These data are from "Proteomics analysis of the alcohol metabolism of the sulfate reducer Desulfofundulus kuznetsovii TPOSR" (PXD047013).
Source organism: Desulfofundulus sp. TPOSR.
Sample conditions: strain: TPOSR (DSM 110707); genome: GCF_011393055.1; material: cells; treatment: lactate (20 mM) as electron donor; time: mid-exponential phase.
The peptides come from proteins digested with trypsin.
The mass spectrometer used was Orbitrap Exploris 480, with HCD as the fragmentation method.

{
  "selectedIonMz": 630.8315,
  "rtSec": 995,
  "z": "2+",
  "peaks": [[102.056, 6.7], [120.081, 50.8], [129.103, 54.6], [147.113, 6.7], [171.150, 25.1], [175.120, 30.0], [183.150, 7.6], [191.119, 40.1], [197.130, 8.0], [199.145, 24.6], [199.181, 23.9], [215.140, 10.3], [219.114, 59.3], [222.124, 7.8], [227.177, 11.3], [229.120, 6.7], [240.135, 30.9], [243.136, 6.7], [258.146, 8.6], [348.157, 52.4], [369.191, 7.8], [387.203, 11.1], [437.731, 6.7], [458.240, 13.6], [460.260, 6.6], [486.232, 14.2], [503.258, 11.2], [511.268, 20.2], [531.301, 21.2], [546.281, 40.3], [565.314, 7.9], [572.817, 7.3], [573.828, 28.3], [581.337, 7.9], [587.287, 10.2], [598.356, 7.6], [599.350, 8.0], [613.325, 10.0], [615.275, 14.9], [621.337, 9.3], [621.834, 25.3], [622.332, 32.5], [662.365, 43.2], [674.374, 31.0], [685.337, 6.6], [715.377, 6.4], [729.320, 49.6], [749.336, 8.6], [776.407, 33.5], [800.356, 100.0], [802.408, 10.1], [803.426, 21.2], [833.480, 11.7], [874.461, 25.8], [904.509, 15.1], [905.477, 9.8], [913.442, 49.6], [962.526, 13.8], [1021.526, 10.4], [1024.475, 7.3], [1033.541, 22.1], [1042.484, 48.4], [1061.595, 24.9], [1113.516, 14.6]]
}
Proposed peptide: [-17.0265]-QKFAEKGWQR, 99%
Elemental formula: C58H85N17O15
Calculated mass: 1259.6411 Da
Matched intensity: 33%
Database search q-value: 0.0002
Observed mass: 1259.648 Da
Order not shown by the fragments: Q1-K2, G7-Q9
Peak labels: int(FAE) = 348.16; imm F = 120.08; y4 = 546.28; parent-H2O^2 iso1 = 622.33; y5 = 674.37; b2 = 240.14; y1 = 175.12; y7 = 874.46; parent-H2O^2 = 621.83; y6 = 803.43; y8^2 = 511.27; b4 = 458.24; b3 = 387.20; y8 = 1021.53; b5 = 587.29; b2-H2O = 222.12; b3-H2O = 369.19; imm E = 102.06; y7^2 = 437.73; b6 = 715.38